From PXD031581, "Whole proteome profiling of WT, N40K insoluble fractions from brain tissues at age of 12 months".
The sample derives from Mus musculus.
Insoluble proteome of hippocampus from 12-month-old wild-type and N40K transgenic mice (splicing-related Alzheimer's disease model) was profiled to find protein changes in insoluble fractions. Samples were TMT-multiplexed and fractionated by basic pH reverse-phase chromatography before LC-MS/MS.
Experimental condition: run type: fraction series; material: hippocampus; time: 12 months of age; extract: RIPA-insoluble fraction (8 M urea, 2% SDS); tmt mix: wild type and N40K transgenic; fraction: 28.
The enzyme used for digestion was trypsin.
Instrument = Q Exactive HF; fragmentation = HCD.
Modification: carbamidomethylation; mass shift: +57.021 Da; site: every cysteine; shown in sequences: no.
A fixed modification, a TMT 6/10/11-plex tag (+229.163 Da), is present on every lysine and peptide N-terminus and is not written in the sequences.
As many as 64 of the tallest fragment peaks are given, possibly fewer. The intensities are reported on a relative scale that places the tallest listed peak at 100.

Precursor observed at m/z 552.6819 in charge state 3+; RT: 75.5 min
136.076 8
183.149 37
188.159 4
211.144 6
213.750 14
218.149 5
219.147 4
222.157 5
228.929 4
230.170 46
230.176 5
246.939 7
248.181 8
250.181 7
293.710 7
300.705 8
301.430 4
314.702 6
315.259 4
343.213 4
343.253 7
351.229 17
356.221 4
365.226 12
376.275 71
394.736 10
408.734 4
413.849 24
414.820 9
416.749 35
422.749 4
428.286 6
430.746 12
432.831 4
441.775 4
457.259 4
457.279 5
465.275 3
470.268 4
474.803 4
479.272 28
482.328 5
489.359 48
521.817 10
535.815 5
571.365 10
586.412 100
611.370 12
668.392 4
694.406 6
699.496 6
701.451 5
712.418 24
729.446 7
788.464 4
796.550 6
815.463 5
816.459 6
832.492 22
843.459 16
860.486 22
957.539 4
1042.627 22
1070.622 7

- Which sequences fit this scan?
  LRETMPLPLK - 0.99

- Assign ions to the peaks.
  586.41 is y(3), 376.28 is y(1), 489.36 is y(2), 230.17 is whole tag, 183.15 is int. PL-CO, 479.27 is b(6)^2+, 712.42 is b(4)-NH3, 832.49 is a(5), 1042.63 is a(7), 860.49 is b(5), 843.46 is b(5)-NH3, 430.75 is b(5)^2+, 365.23 is b(4)^2+, 611.37 is b(3)-NH3, 729.45 is b(4), 1070.62 is b(7), 293.71 is y(3)^2+, 250.18 is b(2)^2+, 343.25 is b(1), 314.70 is b(3)^2+, 796.55 is y(5), 699.50 is y(4), 211.14 is int. PL, 701.45 is a(4), 535.82 is b(7)^2+, 482.33 is b(2)-NH3, 315.26 is a(1), 957.54 is b(6), 356.22 is b(4)-H2O^2+, 470.27 is b(6)-H2O^2+

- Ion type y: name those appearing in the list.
  y1, y2, y3, y4 and y5.

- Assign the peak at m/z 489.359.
  m/z 489.359 is identified as y(2), representing the last 2 residues (LK), charge 1+.

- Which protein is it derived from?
  Regulator of G-protein signaling 7-binding protein (Rgs7bp, Q8BQP9), residues 216 to 225.